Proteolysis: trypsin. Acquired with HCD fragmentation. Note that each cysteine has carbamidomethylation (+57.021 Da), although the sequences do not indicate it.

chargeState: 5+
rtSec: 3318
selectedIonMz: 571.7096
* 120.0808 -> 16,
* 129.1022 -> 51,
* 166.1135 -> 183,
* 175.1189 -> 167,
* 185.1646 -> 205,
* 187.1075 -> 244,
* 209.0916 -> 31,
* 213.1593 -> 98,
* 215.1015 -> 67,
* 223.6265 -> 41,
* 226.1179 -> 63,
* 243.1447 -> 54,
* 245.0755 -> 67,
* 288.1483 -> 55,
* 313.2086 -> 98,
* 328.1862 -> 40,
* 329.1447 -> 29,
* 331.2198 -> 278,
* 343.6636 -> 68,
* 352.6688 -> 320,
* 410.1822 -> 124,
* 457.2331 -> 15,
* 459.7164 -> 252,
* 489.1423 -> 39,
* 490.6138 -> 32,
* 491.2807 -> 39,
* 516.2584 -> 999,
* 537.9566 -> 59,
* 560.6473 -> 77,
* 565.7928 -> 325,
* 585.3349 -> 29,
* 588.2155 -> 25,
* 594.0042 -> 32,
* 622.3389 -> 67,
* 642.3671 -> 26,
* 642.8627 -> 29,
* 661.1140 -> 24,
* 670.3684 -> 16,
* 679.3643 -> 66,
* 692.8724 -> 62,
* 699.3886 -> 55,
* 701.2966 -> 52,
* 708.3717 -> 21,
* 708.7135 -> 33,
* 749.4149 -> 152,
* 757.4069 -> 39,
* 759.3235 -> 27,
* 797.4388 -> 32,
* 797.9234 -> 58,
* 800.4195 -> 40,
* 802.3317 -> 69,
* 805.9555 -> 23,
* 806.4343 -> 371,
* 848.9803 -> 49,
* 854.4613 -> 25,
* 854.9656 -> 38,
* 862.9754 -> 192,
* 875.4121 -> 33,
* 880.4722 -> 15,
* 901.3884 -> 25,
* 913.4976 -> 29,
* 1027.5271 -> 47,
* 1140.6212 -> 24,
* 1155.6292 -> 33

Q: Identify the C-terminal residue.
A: Arginine, symbol R.

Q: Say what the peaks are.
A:
y1 +R 175.1189
y2 +R 331.2198
y2++ 166.1135
y3++ +D 223.6265
y4++ +E 288.1483
y5++ +E 352.6688
y6++ +D 410.1822
y7++ +V 459.7164
y8++ +L 516.2584
y9++ +V 565.7928
y10++ +L 622.3389
y17+++ 708.3717
y18+++ +F 757.4069
b2 +DV 215.1015
b3 +N 329.1447
b5 +KK 585.3349
b11++ 692.8724
b12++ +L 749.4149
b13++ +N 806.4343
b13+++ 537.9566
b14++ +L 862.9754
b19++ 1140.6212
y2-H2O 313.2086
y5-H2O++ 343.6636
y6-NH3 802.3317
y13-H2O++ 800.4195
b13-NH3++ 797.9234
b14-NH3++ 854.4613
a2 187.1075
LV-CO internal 185.1646
LV internal 213.1593
NK internal 243.1447
DE internal 245.0755
LVD internal 328.1862
DEED internal 489.1423
immonium F 120.0808
b14-NH3++ M+1 854.9656

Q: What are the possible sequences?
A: DVNKKFSVRYFLNLVLVDEEDRR
Certainty: 99%

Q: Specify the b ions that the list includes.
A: b2, b3, b5, b11, b12, b13, b14 and b19.